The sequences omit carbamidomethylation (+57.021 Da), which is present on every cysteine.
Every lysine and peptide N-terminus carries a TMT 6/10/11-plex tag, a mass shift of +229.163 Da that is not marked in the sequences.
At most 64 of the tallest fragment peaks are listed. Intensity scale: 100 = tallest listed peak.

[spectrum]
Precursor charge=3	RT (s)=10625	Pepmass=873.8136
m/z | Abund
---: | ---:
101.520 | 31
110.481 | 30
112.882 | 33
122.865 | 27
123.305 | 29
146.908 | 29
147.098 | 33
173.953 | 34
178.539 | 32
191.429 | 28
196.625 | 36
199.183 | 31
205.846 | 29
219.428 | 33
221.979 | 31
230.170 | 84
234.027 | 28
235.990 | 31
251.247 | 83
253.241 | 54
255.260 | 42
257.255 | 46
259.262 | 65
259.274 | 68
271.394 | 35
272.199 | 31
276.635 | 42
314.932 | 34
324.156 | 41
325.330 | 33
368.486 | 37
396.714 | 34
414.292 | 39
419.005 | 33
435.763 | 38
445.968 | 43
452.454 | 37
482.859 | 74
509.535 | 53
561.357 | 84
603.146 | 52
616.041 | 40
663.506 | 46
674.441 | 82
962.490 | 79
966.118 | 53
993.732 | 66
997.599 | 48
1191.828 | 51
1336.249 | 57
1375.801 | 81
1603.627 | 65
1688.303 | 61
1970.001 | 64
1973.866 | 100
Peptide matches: {"LAFLPPEPTYSLVPDETGSK": "90%"}
Mods: only the fixed ones
Monoisotopic mass: 2618.4249 Da
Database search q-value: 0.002
Order taken from the database: L1-A2, P5-E7, P8-V13, P14-K20
Assigned peaks: y7 at 962.490, b2 at 414.292, b3 at 561.357, b4 at 674.441, b7 at 997.599, tag ion at 230.170

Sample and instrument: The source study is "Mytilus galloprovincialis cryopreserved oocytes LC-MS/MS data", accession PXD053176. Taxonomy: Mytilus galloprovincialis. Sample details: material: oocytes; multiplexed conditions: seawater control, DMSO 1.5 M, ethylene glycol 1.5 M, each cryoprotectant with flash freezing or monitored slow freezing; fraction: 5. The proteins were cleaved with trypsin. The instrument was LTQ Orbitrap Elite.